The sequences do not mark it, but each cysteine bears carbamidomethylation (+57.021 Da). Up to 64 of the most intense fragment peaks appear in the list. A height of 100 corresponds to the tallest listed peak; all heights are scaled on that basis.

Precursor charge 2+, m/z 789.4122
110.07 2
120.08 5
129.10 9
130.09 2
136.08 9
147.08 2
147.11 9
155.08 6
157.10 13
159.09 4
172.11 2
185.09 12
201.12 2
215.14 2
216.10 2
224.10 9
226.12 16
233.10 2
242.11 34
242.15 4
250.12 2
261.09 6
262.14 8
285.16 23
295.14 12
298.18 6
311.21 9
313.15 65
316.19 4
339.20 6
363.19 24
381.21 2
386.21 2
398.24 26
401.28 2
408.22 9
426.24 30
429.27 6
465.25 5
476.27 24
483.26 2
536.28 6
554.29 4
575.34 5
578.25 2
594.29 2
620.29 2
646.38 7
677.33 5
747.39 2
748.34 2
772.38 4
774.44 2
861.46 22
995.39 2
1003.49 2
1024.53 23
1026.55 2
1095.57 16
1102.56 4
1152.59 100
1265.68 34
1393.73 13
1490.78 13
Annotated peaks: 147.11 [y1], 262.14 [y2], 363.19 [y3], 476.27 [y4], 575.34 [y5], 646.38 [y6], 774.44 [y7], 861.46 [y8], 1024.53 [y9], 1095.57 [y10], 1152.59 [y11], 1265.68 [y12], 1393.73 [y14], 1490.78 [y15], 185.09 [b2], 242.11 [b3], 313.15 [b4], 426.24 [b5], 483.26 [b6], 554.29 [b7], 1003.49 [b11], 1102.56 [b12], 129.10 [y1-H2O], 130.09 [y1-NH3], 224.10 [b3-H2O], 295.14 [b4-H2O], 408.22 [b5-H2O], 465.25 [b6-H2O], 536.28 [b7-H2O], 157.10 [a2], 285.16 [a4], 398.24 [a5], 155.08 [int(PG)], 215.14 [int(IT)], 216.10 [int(SQ)], 226.12 [int(PGA)], 242.15 [int(GAI)], 339.20 [int(PGAI)], 386.21 [int(SQAV)], 136.08 [Y immonium]
Possible identities:
1) SPGAIGAYSQAVITDK - 99%
PTMs: none | Chemical formula: C69H112N18O24 | Calculated mass: 1576.8097 Da | Intensity explained: 89% | Bond coverage: 15 of 15 | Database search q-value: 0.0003 | From protein: 2-iminobutanoate/2-iminopropanoate deaminase (NEMVEDRAFT_v1g242360, A7S2C7) | Position in protein: 14-29 | Species: Nematostella vectensis | Neutral mass: 1576.810 Da | Order not fixed by the main ion series: none

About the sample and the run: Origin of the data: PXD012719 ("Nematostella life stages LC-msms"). The specimen is from Nematostella vectensis. Proteins were cut into peptides with trypsin. Which instrument? Q Exactive. Where isotope peaks gave a fragment's charge, it was converted to its singly charged m/z.